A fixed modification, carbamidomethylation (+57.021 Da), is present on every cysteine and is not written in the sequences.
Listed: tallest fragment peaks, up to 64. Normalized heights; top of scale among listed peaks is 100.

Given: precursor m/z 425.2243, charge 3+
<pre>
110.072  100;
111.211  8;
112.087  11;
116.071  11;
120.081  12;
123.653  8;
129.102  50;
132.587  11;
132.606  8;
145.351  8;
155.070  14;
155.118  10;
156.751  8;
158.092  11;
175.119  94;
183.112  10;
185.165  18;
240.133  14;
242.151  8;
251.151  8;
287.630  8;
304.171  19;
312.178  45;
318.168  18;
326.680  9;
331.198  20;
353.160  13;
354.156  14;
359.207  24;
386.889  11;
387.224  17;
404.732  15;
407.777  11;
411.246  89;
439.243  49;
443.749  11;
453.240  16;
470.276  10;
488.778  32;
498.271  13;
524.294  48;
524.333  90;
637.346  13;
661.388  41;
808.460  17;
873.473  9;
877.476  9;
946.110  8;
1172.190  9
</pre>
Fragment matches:
| m/z | ion |
|---|---|
| 110.07 | Imm-H |
| 175.12 | y1+ |
| 524.33 | y4+ |
| 411.25 | y3+ |
| 439.24 | y7-H3PO4++ |
| 524.29 | y9-H3PO4++ |
| 312.18 | y2+ |
| 661.39 | y5+ |
| 488.78 | y8-H3PO4++ |
| 331.20 | y5++ |
| 808.46 | y6+ |
| 404.73 | y6++ |
| 120.08 | Imm-F |
| 112.09 | Imm-R-NH3 |
| 158.09 | y1-NH3+ |
| 183.11 | b2-NH3+ |
| 877.48 | y7-H3PO4+ |
| 326.68 | b6-H3PO4++ |
| 251.15 | int(HL) |
What it could be:
- KAVS(ph)FHLVHR [secure, 99%]
PTMs: phosphorylation on S4 | Monoisotopic mass: 1272.6492 Da | Intensity explained: 64% | From protein: Protein LTV1 homolog (LTV1, Q96GA3) | Residues: 14-23 | Observed mass: 1272.651 Da

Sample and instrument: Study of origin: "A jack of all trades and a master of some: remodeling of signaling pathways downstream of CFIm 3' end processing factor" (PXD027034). Species: Homo sapiens. Sample details: material: cultured cells (cell line). Tandem mass spectra were obtained on Q Exactive HF.